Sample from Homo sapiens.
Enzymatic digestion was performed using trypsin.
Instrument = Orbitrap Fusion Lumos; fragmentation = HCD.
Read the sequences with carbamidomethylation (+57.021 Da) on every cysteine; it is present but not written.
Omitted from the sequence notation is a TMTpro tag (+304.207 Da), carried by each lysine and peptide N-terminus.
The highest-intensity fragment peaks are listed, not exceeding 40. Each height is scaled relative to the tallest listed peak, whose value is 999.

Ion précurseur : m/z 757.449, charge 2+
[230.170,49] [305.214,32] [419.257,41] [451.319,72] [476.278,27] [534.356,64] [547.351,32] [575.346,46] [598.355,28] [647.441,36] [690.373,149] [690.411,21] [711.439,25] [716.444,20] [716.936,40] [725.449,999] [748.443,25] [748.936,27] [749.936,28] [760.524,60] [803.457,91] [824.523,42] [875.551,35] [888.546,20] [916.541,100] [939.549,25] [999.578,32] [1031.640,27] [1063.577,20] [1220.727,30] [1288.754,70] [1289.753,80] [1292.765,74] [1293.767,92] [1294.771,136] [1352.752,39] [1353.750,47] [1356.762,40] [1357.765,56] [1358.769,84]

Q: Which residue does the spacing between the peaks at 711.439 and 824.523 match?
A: Peak-to-peak difference 113.084; matches leucine or isoleucine (L/I), residue mass 113.084.

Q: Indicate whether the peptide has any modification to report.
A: Yes, modified as follows: oxidation on M7.

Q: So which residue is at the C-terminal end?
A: K, lysine.

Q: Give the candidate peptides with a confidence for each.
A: {"NGVDLLM[Oxidation]K": 0.99}

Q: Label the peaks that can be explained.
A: 305.214 (whole tag) | 419.257 (b1) | 451.319 (y1) | 476.278 (b2) | 534.356 (y2-CH4SO) | 547.351 (a3) | 575.346 (b3) | 598.355 (y2) | 647.441 (y3-CH4SO) | 690.373 (b4) | 711.439 (y3) | 725.449 (precursor-CH4SO^2+) | 748.443 (precursor-H2O^2+) | 748.936 (precursor-NH3^2+) | 760.524 (y4-CH4SO) | 803.457 (b5) | 824.523 (y4) | 875.551 (y5-CH4SO) | 888.546 (a6) | 916.541 (b6) | 939.549 (y5) | 999.578 (b7-CH4SO) | 1031.640 (y7-CH4SO) | 1063.577 (b7)

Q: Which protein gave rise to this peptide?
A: Actin-related protein 2/3 complex subunit 5-like protein (ARPC5L, Q9BPX5), residues 103 to 110 (shared; other genes: 1).

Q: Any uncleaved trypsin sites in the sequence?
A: It has none.